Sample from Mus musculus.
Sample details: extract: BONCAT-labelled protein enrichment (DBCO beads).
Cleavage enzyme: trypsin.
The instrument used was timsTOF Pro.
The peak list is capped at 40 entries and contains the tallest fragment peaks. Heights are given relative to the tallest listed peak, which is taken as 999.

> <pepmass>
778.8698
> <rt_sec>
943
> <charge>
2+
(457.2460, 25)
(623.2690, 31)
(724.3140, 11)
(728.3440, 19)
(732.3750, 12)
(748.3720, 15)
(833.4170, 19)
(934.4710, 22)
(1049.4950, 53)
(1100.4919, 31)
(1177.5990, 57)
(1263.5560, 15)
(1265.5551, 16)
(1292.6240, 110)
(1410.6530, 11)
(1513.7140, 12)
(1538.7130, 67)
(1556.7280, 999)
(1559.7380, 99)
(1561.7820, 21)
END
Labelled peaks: y3 457.25 | b5 623.27 | b6 724.31 | y11^2 728.34 | y5 732.38 | y6 833.42 | y7 934.47 | y8 1049.50 | b9 1100.49 | y9 1177.60 | b10 1263.56 | y10 1292.62 | parent 1556.73
Sequence: TYDKDTTFQYFK
Chance of being right: 0.99
PTMs: none
Mass error: +3.6 ppm
Explained intensity: 85%
Protein's organism: Mus musculus